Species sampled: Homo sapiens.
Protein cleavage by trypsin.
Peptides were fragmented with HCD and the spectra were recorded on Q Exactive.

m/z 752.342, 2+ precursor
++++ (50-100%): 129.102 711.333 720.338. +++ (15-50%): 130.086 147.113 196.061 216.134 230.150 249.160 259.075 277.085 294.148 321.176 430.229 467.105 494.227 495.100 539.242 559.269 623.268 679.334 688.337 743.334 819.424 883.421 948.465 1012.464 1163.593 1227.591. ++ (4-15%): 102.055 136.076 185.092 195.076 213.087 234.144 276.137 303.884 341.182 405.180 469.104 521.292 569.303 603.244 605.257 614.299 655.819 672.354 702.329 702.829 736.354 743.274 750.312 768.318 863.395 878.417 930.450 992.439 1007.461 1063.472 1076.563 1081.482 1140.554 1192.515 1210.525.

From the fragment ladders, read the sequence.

A neutral mass of 1502.669 Da follows from the precursor at m/z 752.342 with charge 2+.

Starting from water plus a proton (19.018), the y series reads from the C-terminus:
y1 147.113: +128.095 = K
y2 294.148: +147.035 = M(+15.99)
y4 494.227: +200.079 = a gap consistent with A + E
y5 623.268: +129.041 = E
y6 736.354: +113.086 = L/I
y7 883.421: +147.067 = F
y8 1012.464: +129.043 = E
y9 1140.554: +128.090 = K
y10 1227.591: +87.037 = S
Delta (MH+ - last y): 276.09 = a gap consistent with E + M(+15.99)

Beginning at a proton (1.007), read the b ions from the N-terminus:
b2 277.085: +276.078 = a gap consistent with E + M(+15.99)
b? 768.318: +491.233 = residues not identified by this step
b? 1081.482: +313.164 = residues not identified by this step
b? 1210.525: +129.043 = E
From: last b ion; to: whole peptide (MH+ - H2O); difference: 275.14 = a gap consistent with F + Q, or K + M(+15.99)

Across the two ladders, b 1081.482 to the complement of y 494.227: 71.02 = A

These steps get as far as <276.078>SKEFLEAEM(ox)K, leaving the gaps open. L stands for leucine or isoleucine, which have the same mass.

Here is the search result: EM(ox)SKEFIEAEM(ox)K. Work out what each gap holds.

276.078 = EM(ox) (calculated 276.078)
Whole peptide: calculated 1502.663 Da, measured 1502.669.

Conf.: 99%
Assigned peaks: 102.055: a1; 129.102: y1-H2O; 130.086: y1-NH3; 147.113: y1; 213.087: b2-CH4SO; 230.150: y2-CH4SO; 259.075: b2-H2O; 276.137: y2-H2O; 277.085: b2; 294.148: y2; 405.180: y3-H2O; 430.229: y4-CH4SO; 494.227: y4; 559.269: y5-CH4SO; 603.244: b5-H2O; 605.257: y5-H2O; 614.299: y10^2; 623.268: y5; 672.354: y6-CH4SO; 720.338: p-CH4SO^2; 736.354: y6; 743.334: p-H2O^2; 750.312: b6-H2O; 768.318: b6; 819.424: y7-CH4SO; 863.395: b7-H2O; 883.421: y7; 948.465: y8-CH4SO; 992.439: b8-H2O; 1012.464: y8; 1063.472: b9-H2O; 1076.563: y9-CH4SO; 1081.482: b9; 1140.554: y9; 1163.593: y10-CH4SO; 1192.515: b10-H2O; 1210.525: b10; 1227.591: y10